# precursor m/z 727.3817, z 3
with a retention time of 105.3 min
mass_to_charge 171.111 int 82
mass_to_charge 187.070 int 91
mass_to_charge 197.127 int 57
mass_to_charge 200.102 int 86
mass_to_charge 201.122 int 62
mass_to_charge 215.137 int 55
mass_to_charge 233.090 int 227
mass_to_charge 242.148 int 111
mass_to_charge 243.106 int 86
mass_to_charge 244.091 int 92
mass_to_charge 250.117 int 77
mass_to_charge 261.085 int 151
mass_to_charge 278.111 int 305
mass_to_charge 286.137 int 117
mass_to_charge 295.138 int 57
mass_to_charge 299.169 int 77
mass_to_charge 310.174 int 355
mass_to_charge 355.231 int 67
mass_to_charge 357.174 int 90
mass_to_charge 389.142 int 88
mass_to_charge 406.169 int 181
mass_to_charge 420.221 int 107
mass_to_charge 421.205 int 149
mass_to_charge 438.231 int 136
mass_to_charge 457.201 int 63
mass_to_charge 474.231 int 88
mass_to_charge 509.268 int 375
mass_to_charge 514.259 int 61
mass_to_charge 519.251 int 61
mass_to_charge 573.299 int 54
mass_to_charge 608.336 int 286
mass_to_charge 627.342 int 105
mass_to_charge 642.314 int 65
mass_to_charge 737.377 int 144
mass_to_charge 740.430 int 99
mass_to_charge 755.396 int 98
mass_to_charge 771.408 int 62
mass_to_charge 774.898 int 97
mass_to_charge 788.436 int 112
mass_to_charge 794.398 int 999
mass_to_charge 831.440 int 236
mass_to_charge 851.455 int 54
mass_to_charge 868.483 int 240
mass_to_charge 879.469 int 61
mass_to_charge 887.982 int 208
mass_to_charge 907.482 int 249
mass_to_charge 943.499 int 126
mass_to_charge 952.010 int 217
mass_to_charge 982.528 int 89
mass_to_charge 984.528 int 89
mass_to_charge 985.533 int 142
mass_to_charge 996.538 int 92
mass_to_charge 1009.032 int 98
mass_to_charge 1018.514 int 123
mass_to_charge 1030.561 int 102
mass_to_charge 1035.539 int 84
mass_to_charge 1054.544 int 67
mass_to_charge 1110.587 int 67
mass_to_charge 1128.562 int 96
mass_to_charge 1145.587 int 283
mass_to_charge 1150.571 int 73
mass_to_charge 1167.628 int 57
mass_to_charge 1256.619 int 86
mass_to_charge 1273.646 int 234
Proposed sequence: YNQLLRIEDQLGEVAQYK
Estimated probability: 99%
Molecular formula: C97H154N26O31
Theoretical neutral mass: 2179.1273 Da
Bond coverage: 15 of 17
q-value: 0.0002
Measured neutral mass: 2179.123 Da
Residues whose order the peaks leave open: I7-E8, Y17-K18
Assignments:
310.174: y2
438.231: y3
509.268: y4
608.336: y5
737.377: y6
794.398: y7
907.482: y8
1035.539: y9
1150.571: y10
774.898: y13²⁺
831.440: y14²⁺
887.982: y15²⁺
952.010: y16²⁺
1009.032: y17²⁺
278.111: b2
406.169: b3
519.251: b4
788.436: b6
1030.561: b8
1145.587: b9
573.299: b9²⁺
1273.646: b10
420.221: y3-H2O
421.205: y3-NH3
1018.514: y9-NH3
879.469: y15-NH3²⁺
943.499: y16-NH3²⁺
261.085: b2-NH3
389.142: b3-NH3
771.408: b6-NH3
1128.562: b9-NH3
1256.619: b10-NH3
250.117: a2
171.111: int LG
187.070: int GE
200.102: int AQ
242.148: int QL
243.106: int NQ
244.091: int DQ
286.137: int GEV
299.169: int QLG
355.231: int QLL
357.174: int DQL
514.259: int RIED

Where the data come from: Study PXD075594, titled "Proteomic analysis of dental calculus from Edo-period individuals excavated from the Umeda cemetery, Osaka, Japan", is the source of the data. Sample conditions: organism: Homo sapiens; material: dental calculus (archaeological). Protease: trypsin. Measured on Q Exactive Plus (HCD).